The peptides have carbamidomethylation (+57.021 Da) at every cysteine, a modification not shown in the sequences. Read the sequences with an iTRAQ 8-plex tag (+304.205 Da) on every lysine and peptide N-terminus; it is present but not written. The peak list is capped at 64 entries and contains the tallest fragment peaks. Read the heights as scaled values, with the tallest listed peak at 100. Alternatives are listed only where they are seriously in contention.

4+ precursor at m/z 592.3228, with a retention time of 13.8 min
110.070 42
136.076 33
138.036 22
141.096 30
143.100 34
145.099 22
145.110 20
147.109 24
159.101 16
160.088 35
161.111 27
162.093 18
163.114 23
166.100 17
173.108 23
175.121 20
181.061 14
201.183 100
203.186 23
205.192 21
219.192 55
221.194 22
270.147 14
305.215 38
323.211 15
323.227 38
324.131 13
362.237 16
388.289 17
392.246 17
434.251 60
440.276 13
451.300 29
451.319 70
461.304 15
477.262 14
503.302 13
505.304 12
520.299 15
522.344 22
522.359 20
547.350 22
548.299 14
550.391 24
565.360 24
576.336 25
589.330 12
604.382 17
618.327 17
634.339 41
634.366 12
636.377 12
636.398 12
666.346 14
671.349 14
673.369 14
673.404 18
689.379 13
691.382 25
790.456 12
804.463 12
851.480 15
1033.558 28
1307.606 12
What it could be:
1. EIGSVQDPATAAASQANK	0.99
Mods: only the fixed ones
Theoretical neutral mass: 2365.2699 Da
Matched intensity: 19%
Stretches of unproven order: G3-S4, Q6-D7, P8-A13, S14-Q15
Peak labels: 451.319: y1; 565.360: y2; 636.398: y3; 851.480: y5; 434.251: b1; 547.350: b2; 691.382: b4; 790.456: b5; 1033.558: b7; 673.369: b4-H2O

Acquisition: In terms of species, the sample is from Arachis hypogaea. Recorded for this sample: run type: fraction series; material: shell; extract: high-pH reversed-phase peptide fraction; itraq channels: mixed treatment conditions. The peptides result from digestion with trypsin. Analysis was carried out on TripleTOF 5600.